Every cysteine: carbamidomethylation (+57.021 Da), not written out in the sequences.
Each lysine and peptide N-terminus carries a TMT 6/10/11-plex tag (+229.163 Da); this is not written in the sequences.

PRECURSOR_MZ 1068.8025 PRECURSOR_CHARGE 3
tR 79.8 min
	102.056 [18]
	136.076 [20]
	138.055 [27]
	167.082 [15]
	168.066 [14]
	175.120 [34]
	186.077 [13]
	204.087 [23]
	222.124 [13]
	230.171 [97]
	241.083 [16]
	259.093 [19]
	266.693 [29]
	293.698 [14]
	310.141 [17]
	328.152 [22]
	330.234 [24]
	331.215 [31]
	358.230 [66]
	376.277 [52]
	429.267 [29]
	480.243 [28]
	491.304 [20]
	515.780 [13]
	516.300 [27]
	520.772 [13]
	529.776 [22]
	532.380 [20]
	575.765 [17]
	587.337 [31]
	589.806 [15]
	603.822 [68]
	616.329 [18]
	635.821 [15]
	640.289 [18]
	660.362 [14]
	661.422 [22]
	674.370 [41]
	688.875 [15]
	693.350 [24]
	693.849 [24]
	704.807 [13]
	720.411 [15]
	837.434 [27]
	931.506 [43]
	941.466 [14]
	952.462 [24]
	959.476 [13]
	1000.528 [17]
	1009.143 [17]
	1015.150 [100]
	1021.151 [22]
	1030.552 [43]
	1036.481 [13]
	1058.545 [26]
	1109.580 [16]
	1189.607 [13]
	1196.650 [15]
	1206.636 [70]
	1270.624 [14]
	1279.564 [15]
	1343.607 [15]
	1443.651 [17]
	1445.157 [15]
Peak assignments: 175.120 -> y1 +R, 532.380 -> y2 +K, 266.693 -> y2^2+, 661.422 -> y3 +E, 331.215 -> y3^2+, 1270.624 -> y8, 635.821 -> y8^2+, 358.230 -> b1 +Q, 429.267 -> b2 +A, 516.300 -> b3 +S, 587.337 -> b4 +A, 674.370 -> b5 +S, 837.434 -> b6 +Y, 952.462 -> b7 +D, 1109.580 -> y7-64, 1206.636 -> y8-64, 603.822 -> y8-64^2+, 1279.564 -> b10-98, 330.234 -> a1, 102.056 -> imm. E, 136.076 -> imm. Y, 230.171 -> whole tag
Sequences that fit:
#1 QASASYDS(ph)EEEEEGLPM(ox)SYDEKR (high)
PTMs: phosphorylation on S8 and oxidation on M17 | Formula: C125[13C]8H205N30[15N]2O55PS | Theoretical neutral mass: 3203.3895 Da | Mass error: -1.2 ppm | Backbone bonds with an ion: 11 of 22 | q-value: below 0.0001 | Protein's organism: Mus musculus | Observed mass: 3203.386 Da | Order taken from the database: S8-L15, P16-D20

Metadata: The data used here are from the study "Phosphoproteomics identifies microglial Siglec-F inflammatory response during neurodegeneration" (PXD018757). The sample was taken from Mus musculus. Recorded for this sample: method: TMT labelled, phosphopeptide enrichment, LC-MS/MS. The proteins had been digested by trypsin. Fragmentation mode: HCD.